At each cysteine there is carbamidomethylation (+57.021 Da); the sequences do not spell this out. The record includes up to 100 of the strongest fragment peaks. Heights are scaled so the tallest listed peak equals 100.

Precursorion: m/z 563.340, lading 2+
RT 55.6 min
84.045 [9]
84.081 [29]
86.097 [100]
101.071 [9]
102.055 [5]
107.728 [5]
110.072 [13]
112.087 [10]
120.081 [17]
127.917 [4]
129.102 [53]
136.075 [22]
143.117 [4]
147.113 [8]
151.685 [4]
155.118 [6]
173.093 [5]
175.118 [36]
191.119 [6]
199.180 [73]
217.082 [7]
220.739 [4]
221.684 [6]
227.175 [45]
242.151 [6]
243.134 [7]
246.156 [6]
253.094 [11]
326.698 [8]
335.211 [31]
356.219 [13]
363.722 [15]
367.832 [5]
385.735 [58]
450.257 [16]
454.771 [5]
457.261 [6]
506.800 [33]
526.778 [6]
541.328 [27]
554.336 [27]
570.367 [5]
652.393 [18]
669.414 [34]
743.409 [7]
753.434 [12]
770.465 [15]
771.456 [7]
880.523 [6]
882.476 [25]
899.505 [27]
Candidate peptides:
1) IIETPGIRAR: 0.99
Modified residues: none
Molecular formula: C49H88N16O14
Theoretical neutral mass: 1124.6666 Da
Matched intensity: 68%
Cleavages seen: 6 of 9
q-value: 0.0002
Observed mass: 1124.665 Da
Order not fixed by the main ion series: P5-R8
Ion assignments: imm. E-H2O = 84.045, imm. L/I = 86.097, imm. E = 102.055, imm. R-NH3 = 112.087, y1 = 175.118, a2 = 199.180, b2 = 227.175, int IE = 243.134, y2 = 246.156, y6-NH3++ = 326.698, y6++ = 335.211, b3 = 356.219, y7++ = 385.735, y8++ = 450.257, b4 = 457.261, y9++ = 506.800, precursor-H2O++ = 554.336, y6-NH3 = 652.393, y6 = 669.414, y7-NH3 = 753.434, y7 = 770.465, b8 = 880.523, y8-NH3 = 882.476, y8 = 899.505

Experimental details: Species listed for the study: Homo sapiens and Mus musculus. Protease for the digest: trypsin. The mass spectrometer was Q Exactive.